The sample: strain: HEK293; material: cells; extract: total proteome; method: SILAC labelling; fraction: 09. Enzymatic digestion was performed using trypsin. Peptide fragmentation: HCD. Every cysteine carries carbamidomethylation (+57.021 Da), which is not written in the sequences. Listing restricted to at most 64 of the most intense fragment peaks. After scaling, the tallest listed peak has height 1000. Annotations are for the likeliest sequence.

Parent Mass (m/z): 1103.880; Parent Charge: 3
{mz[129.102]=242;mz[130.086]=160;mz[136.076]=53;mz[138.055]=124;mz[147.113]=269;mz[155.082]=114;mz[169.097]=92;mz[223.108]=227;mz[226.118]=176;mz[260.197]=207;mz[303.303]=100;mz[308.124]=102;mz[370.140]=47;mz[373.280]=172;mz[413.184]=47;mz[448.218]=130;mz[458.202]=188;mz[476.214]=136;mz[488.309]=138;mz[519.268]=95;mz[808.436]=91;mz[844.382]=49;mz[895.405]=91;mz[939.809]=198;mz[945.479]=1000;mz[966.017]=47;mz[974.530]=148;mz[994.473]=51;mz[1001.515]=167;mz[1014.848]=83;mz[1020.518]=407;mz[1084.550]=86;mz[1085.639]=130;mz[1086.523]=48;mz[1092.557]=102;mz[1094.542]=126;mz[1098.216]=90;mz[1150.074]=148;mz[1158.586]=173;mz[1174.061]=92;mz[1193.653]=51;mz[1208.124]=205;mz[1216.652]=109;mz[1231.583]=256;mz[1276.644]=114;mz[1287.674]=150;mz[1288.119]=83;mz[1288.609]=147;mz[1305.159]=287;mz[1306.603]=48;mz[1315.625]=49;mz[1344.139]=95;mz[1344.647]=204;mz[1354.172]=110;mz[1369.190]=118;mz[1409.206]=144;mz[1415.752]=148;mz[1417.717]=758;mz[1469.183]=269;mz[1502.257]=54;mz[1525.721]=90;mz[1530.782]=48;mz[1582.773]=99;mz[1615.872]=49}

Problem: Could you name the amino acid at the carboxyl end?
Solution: Lysine (K)

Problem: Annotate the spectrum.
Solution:
129.102 y1-H2O+
130.086 y1-NH3+
136.076 Imm-Y
147.113 y1+
155.082 GP internal
169.097 PA internal
223.108 a2+
226.118 GPA internal
260.197 y2+
308.124 b3+
373.280 y3+
448.218 a5+
458.202 b5-H2O+
476.214 b5+
488.309 y4+
519.268 PGAGHV internal
808.436 y14++
895.405 b10+
974.530 y8+
994.473 b11+
1001.515 y28+++
1020.518 y29+++
1098.216 p-NH3+++
1150.074 y20-NH3++
1158.586 y20++
1208.124 y21++
1216.652 y10+
1276.644 y22++
1305.159 y23++
1369.190 y25++
1409.206 y26-NH3++
1415.752 y12+
1417.717 y26++
1469.183 b28++
1525.721 b29++
1615.872 y14+

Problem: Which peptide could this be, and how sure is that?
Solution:
1. SYGPAPGAGHVQEESNLSLQALESRQDDILK 99%